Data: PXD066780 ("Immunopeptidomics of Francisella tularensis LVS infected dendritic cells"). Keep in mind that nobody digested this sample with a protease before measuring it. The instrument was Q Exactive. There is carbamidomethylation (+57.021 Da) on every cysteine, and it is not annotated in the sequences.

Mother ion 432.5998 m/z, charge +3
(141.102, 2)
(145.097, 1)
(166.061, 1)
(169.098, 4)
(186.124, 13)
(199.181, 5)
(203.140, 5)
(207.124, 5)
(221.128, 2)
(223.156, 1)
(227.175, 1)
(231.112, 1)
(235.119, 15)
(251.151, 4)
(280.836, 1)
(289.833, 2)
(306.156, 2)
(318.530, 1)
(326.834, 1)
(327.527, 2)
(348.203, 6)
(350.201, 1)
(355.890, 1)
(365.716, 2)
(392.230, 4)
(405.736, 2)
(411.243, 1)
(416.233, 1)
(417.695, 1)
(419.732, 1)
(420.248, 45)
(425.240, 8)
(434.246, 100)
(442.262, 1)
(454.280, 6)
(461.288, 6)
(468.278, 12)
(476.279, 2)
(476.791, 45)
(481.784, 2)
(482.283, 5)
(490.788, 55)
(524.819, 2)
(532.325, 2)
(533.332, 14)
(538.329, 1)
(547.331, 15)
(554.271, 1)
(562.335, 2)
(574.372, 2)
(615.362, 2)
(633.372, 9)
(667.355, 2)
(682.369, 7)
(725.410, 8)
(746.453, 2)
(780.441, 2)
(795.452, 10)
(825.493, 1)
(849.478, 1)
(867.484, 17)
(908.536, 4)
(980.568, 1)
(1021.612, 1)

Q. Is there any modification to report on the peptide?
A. Nope.

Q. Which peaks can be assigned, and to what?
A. 169.098 = b2-NH3, 186.124 = b2, 199.181 = internal IL-CO, 203.140 = y2, 207.124 = internal PH-CO, 223.156 = internal HI-CO, 227.175 = internal IL, 235.119 = internal PH, 251.151 = internal HI, 306.156 = internal APH, 348.203 = internal PHI, 365.716 = b7²⁺, 425.240 = b8-H2O²⁺, 434.246 = b8²⁺, 461.288 = b4, 481.784 = b9-H2O²⁺, 490.788 = b9²⁺, 538.329 = b10-H2O²⁺, 547.331 = b10²⁺, 562.335 = b5, 574.372 = internal PHILI, 615.362 = b6-H2O, 633.372 = b6, 849.478 = b8-H2O, 867.484 = b8, 980.568 = b9

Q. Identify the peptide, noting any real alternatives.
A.
1. GKKFTAPHILIA	99%

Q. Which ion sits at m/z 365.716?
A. m/z 365.716, ion b7²⁺, the first 7 residues (GKKFTAP), charge 2+.